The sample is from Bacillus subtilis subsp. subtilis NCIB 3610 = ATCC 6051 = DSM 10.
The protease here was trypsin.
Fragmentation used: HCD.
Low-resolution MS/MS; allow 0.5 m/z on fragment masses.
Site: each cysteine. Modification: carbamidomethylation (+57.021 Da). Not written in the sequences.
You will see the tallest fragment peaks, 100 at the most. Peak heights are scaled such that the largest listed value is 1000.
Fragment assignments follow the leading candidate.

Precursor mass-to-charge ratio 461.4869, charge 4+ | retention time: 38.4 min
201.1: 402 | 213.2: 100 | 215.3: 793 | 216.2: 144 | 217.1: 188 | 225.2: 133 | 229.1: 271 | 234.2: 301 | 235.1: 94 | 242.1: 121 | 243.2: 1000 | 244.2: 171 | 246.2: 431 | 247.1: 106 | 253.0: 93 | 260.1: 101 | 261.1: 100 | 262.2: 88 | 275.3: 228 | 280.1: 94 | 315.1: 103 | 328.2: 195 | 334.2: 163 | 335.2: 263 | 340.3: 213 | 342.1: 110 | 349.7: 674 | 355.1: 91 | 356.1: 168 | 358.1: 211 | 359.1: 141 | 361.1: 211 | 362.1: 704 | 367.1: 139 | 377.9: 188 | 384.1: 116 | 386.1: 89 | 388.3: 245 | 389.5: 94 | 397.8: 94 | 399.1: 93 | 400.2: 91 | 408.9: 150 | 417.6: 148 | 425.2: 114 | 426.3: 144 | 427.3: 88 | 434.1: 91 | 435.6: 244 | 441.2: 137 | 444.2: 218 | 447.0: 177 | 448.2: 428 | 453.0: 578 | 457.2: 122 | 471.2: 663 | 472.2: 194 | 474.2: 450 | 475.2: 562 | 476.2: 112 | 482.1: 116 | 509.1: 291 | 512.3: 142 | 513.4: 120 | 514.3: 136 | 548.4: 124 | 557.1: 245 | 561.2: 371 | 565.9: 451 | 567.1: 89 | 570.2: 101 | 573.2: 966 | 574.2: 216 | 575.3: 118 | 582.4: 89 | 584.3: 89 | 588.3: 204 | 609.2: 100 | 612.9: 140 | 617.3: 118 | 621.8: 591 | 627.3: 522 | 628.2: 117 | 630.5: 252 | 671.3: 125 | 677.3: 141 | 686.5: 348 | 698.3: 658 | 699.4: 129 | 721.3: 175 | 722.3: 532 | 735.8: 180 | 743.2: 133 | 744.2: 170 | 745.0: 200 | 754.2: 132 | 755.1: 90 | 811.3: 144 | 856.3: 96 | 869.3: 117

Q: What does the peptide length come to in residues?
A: Length: 15 residues.

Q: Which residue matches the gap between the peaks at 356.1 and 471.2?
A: Observed difference: 115.1. Matching residue: aspartate (D). Residue mass: 115.0.

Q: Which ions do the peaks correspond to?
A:
275.3  y(2)
388.3  y(3)
617.3  y(5)
869.3  y(7)
565.9  y(9) 2+
630.5  y(10) 2+
243.2  b(2)
356.1  b(3)
471.2  b(4)
584.3  b(5)
215.3  a(2)
472.2  b(4) isotope

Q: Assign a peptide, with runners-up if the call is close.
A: {"IEIDIENFDHNDIKK": "99%"}

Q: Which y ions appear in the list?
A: y2, y3, y5, y7, y9 and y10.

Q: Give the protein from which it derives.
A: Poly(glycerol-phosphate) alpha-glucosyltransferase (tagE, P13484), residues 555 to 569.

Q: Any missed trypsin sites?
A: 1, located after K14.